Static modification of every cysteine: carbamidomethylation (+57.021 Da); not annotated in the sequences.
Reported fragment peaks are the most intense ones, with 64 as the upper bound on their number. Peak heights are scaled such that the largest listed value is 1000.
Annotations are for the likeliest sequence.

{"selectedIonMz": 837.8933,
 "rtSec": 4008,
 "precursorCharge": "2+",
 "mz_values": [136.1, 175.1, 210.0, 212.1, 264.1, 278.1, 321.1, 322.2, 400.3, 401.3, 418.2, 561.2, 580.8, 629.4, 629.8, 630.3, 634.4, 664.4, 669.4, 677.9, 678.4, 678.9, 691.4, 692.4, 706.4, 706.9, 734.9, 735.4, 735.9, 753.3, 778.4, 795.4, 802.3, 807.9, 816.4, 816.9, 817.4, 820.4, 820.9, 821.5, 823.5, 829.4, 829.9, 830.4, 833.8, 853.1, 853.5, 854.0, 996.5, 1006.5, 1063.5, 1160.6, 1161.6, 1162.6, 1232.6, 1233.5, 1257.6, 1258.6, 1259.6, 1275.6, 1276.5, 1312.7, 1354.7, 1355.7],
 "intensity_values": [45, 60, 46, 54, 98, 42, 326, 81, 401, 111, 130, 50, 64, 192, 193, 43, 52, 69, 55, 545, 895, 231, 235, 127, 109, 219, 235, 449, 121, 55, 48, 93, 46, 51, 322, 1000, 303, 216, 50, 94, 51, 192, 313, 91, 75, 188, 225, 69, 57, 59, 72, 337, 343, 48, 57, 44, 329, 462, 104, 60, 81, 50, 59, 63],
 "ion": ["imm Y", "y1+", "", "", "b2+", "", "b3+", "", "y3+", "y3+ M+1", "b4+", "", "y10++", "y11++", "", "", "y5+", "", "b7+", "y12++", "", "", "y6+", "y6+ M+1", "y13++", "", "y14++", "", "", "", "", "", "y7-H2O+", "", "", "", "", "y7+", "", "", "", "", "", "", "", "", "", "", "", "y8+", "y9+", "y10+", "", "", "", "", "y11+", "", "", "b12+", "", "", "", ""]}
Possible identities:
1) (carb)-YGGPPPGWEGPHPQR - highly likely
Precursor mass error: +1.3 ppm; Source protein: RNA-binding protein 47 (RBM47, A0AV96); Residues: 55-69; Organism: Homo sapiens; Observed mass: 1673.772 Da; Order not shown by the fragments: P11-H12, P13-Q14

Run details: The sample under study is from Homo sapiens. The proteins underwent trypsin digestion. Acquired on Orbitrap Fusion Lumos with HCD. Low-resolution MS/MS; allow 0.5 m/z on fragment masses.